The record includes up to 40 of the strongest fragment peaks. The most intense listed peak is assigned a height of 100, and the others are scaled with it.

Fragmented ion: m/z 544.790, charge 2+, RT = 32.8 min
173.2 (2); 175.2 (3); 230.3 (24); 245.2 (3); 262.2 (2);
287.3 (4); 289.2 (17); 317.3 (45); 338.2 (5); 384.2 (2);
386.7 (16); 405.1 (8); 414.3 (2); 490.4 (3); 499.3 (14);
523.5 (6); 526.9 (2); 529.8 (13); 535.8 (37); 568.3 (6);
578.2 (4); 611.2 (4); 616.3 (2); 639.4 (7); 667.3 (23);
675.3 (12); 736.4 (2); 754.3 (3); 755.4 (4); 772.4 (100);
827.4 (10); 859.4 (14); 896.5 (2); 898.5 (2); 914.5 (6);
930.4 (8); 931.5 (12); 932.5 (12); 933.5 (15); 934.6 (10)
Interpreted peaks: 175.2 = y1+; 262.2 = y2+; 578.2 = y5+; 675.3 = y6+; 338.2 = y6++; 772.4 = y7+; 386.7 = y7++; 317.3 = b1+; 414.3 = b2+; 568.3 = b4+; 667.3 = b5+; 827.4 = b6+; 914.5 = b7+; 245.2 = y2-NH3+; 405.1 = y3-NH3+; 754.3 = y7-H2O+; 755.4 = y7-NH3+; 896.5 = b7-H2O+; 289.2 = a1+; 639.4 = a5+; 535.8 = prec-H2O++
Ranked matches:
* (tmt)-SPPGVC(cam)SR: confident, 99%
Modifications: a TMT 6/10/11-plex tag on the N-terminus and carbamidomethylation on C6 | Explained intensity: 67% | Backbone bonds with an ion: 7 of 7 | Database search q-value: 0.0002 | Taxon: Homo sapiens | Residues whose order the peaks leave open: none

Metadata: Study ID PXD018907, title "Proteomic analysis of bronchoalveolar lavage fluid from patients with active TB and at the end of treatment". Species: Homo sapiens. The sample: material: bronchoalveolar lavage fluid supernatant; mixed groups: active TB pretreatment and end of treatment in one TMT set; extract: albumin and IgG depleted, C18 StageTip fractionated peptides; fraction: fraction 3. Digestion: trypsin. Run on Orbitrap Fusion Lumos, fragmented with CID. Fragments were measured at unit resolution, so match them within 0.5 m/z.